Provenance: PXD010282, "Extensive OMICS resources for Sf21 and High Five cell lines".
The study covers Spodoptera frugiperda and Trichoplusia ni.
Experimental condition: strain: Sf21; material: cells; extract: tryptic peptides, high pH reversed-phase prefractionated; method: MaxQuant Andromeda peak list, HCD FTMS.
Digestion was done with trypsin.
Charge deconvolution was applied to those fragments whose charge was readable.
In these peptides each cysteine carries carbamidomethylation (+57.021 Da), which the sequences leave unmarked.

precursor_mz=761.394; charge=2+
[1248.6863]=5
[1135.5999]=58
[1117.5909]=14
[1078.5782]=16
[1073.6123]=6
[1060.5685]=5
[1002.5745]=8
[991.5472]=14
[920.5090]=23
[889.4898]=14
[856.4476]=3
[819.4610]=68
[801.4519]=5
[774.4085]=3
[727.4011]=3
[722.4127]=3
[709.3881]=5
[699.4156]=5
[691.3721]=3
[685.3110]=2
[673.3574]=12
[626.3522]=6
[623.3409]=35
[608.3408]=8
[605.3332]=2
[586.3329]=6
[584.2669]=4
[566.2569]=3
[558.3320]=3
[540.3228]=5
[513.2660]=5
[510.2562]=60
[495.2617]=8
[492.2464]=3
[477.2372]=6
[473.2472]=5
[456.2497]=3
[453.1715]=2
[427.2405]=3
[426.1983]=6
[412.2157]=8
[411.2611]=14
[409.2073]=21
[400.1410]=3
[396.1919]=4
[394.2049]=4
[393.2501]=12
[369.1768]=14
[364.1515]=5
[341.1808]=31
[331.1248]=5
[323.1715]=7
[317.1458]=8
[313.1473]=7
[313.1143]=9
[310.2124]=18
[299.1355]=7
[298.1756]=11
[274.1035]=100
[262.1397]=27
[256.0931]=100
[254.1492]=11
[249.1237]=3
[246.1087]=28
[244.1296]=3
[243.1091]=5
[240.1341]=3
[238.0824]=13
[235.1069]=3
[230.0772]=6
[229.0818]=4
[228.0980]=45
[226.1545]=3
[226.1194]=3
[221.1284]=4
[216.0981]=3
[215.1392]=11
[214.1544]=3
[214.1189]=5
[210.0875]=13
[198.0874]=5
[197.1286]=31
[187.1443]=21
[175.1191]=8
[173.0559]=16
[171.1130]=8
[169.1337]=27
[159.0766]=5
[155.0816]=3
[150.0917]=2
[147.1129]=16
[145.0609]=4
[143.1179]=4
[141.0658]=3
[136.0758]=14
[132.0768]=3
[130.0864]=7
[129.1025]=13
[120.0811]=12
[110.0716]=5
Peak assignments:
mz,ion
147.11,y1+
262.14,y2+
409.21,y3+
510.26,y4+
623.34,y5+
722.41,y6+
819.46,y7+
920.51,y8+
991.55,y9+
1078.58,y10+
1135.60,y11+
1248.69,y12+
173.06,b2+
274.10,b3+
129.10,y1-H2O+
130.09,y1-NH3+
244.13,y2-H2O+
492.25,y4-H2O+
605.33,y5-H2O+
801.45,y7-H2O+
1060.57,y10-H2O+
1117.59,y11-H2O+
256.09,b3-H2O+
369.18,b4-H2O+
426.20,b5-H2O+
584.27,b7-H2O+
685.31,b8-H2O+
145.06,a2+
246.11,a3+
141.07,int GT-H2O
143.12,int IG-CO
159.08,int GT
169.13,int PV-CO
171.11,int IG
187.14,int TI-CO
197.13,int PV
198.09,int GSA-H2O
215.14,int TI
216.10,int GSA
221.13,int TF-CO
249.12,int TF
298.18,int TPV
310.21,int PVI
317.15,int GSAT
364.15,int TFD
411.26,int TPVI
477.24,int ITFD
558.33,int PVITF
673.36,int PVITFD
120.08,imm. F
Best hit: DGTIGSATPVITFDK (confidence 99%)
Monoisotopic mass: 1520.7722 Da; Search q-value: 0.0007; Order taken from the database: D1-G2